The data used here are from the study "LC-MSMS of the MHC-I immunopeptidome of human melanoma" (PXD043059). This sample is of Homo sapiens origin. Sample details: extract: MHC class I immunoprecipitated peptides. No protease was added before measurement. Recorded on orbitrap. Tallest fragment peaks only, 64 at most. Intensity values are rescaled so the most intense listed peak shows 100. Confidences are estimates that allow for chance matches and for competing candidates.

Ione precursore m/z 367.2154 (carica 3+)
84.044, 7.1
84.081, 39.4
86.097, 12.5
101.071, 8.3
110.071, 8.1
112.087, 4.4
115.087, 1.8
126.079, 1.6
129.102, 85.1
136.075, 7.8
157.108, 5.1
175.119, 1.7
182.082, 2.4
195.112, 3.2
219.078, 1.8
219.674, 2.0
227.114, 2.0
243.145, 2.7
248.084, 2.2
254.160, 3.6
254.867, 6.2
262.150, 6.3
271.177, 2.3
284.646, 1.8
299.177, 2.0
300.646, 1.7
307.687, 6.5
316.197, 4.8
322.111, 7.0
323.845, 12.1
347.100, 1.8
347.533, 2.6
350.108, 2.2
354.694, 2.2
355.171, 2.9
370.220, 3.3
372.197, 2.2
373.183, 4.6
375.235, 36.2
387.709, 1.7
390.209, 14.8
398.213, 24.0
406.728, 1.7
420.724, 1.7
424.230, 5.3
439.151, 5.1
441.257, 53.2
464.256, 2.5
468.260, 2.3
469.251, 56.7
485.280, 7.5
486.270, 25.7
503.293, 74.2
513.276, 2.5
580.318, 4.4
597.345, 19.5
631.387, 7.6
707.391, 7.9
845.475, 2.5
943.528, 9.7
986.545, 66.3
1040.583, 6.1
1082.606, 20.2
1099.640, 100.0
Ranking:
1. RPSGAKQSRL - 99%
PTMs: none
Chemical formula: C45H82N18O14
Calculated mass: 1098.6258 Da
Error: -1.3 ppm
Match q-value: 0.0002
Organism: Homo sapiens
Measured neutral mass: 1098.624 Da
Order not fixed by the main ion series: S3-G4, S8-L10
Identified fragments:
* 375.235 = y3
* 503.293 = y4
* 631.387 = y5
* 316.197 = y5(2+)
* 943.528 = y9
* 254.160 = b2
* 398.213 = b4
* 469.251 = b5
* 597.345 = b6
* 299.177 = b6(2+)
* 271.177 = y2-NH3
* 485.280 = y4-H2O
* 486.270 = y4-NH3
* 243.145 = y4-H2O(2+)
* 307.687 = y5-NH3(2+)
* 580.318 = b6-NH3
* 707.391 = b7-H2O
* 354.694 = b7-NH3(2+)
* 370.220 = a4
* 441.257 = a5
* 372.197 = int(QSR)
* 84.044 = Q-NH3 immonium
* 84.081 = K-NH3 immonium
* 86.097 = L/I immonium
* 101.071 = Q immonium
* 112.087 = R-NH3 immonium